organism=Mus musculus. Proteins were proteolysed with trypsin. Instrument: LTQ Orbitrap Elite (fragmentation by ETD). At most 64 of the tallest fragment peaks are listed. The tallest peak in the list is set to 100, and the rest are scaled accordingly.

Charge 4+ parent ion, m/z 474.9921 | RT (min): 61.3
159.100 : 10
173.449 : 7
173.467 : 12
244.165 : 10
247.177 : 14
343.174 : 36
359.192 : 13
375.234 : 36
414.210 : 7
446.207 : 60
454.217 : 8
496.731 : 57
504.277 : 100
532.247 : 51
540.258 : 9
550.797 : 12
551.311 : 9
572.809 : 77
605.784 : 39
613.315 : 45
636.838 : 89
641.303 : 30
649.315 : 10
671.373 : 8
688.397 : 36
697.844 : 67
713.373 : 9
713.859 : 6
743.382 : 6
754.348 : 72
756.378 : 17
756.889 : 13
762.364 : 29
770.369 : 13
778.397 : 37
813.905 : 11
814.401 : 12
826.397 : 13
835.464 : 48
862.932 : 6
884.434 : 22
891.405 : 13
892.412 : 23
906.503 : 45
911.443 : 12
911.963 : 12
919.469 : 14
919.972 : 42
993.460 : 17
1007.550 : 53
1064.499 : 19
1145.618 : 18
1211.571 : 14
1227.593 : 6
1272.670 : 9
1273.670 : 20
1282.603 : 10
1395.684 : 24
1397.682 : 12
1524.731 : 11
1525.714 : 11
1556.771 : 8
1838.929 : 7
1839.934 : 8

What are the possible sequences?
KTQELAFATHQDPADPK [very high]

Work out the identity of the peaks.
244.165: y2+ | 359.192: y3+ | 770.369: y7+ | 343.174: z3+ | 414.210: z4+ | 754.348: z7+ | 891.405: z8+ | 446.207: z8++ | 496.731: z9++ | 532.247: z10++ | 605.784: z11++ | 641.303: z12++ | 697.844: z13++ | 762.364: z14++ | 826.397: z15++ | 247.177: c2+ | 375.234: c3+ | 504.277: c4+ | 688.397: c6+ | 835.464: c7+ | 906.503: c8+ | 1007.550: c9+ | 572.809: c10++ | 1272.670: c11+ | 636.838: c11++ | 778.397: c14++ | 884.434: c16++ | 892.412: z8+H+ | 993.460: z9+H+ | 1064.499: z10+H+ | 1211.571: z11+H+ | 1282.603: z12+H+ | 1395.684: z13+H+ | 1524.731: z14+H+

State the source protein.
Dedicator of cytokinesis protein 7 (Dock7, Q8R1A4), residues 1993 to 2009.